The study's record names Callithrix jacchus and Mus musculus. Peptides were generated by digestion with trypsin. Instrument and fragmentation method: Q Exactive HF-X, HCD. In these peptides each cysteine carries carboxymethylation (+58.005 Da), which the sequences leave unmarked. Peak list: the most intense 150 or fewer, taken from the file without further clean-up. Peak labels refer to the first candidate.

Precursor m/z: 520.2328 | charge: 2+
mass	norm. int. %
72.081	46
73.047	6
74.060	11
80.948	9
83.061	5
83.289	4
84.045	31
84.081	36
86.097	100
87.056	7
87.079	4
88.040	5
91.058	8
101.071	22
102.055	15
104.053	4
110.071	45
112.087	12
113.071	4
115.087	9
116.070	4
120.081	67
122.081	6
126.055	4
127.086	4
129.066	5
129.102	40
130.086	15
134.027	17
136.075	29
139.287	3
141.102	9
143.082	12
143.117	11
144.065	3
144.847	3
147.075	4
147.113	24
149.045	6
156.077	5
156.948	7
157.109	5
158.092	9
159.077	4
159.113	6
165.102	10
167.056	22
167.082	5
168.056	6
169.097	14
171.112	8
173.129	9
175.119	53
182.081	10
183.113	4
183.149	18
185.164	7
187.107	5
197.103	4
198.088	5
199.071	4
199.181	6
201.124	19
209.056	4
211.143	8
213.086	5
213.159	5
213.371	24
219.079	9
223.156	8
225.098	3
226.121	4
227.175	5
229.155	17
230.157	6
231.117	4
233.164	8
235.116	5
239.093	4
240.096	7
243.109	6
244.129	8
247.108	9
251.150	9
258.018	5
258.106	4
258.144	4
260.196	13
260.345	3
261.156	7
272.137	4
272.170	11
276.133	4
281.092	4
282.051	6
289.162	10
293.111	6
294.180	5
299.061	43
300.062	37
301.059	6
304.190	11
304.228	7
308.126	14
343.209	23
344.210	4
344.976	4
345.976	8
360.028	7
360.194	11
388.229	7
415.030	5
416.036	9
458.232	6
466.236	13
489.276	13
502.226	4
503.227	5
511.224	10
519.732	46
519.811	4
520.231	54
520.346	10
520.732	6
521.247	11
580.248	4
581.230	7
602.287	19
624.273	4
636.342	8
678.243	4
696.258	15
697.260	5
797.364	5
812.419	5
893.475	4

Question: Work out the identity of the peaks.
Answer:
* 175.119 = y(1)
* 289.162 = y(2)
* 388.229 = y(3)
* 489.276 = y(4)
* 636.342 = y(5)
* 797.364 = y(6)
* 243.109 = b(2)
* 157.109 = y(1)-H2O
* 158.092 = y(1)-NH3
* 272.137 = y(2)-NH3
* 225.098 = b(2)-H2O
* 101.071 = a(1)
* 511.224 = parent-H2O 2+
* 520.231 = parent 2+
* 72.081 = imm(V)
* 74.060 = imm(T)
* 84.045 = imm(Q-NH3)
* 87.056 = imm(N)
* 112.087 = imm(R-NH3)
* 120.081 = imm(F)
* 520.732 = parent 2+ isotope

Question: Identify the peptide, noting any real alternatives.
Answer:
1. QNCFTVNR - 99%

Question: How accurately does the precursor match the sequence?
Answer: We calculate m/z 520.2349, so the error is -4.1 ppm.

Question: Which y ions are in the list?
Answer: y1, y2, y3, y4, y5 and y6.

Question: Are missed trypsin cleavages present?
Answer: Missed cleavages: none.